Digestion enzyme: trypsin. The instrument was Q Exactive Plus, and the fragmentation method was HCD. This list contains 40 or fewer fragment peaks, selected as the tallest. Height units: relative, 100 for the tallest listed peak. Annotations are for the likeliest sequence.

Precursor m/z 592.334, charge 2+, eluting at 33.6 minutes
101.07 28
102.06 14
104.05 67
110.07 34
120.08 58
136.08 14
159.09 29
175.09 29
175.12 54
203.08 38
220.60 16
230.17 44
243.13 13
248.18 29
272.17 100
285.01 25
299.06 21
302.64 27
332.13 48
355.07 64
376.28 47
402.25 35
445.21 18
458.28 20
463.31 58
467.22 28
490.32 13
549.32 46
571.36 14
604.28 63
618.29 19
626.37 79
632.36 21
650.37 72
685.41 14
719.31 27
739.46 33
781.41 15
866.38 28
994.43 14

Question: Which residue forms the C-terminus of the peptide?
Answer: That is lysine (K).

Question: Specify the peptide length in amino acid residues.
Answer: Residues: 8.

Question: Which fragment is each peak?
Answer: 376.28 y1 | 463.31 y2 | 626.37 y3 | 739.46 y4 | 203.08 b2 | 332.13 b3 | 445.21 b4 | 175.09 a2 | 102.06 E immonium | 104.05 M immonium | 136.08 Y immonium | 230.17 cleaved tag

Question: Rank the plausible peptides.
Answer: AMELLYSK[TMT6plex]
Posterior probability: 0.99

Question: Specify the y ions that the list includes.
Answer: y1, y2, y3 and y4.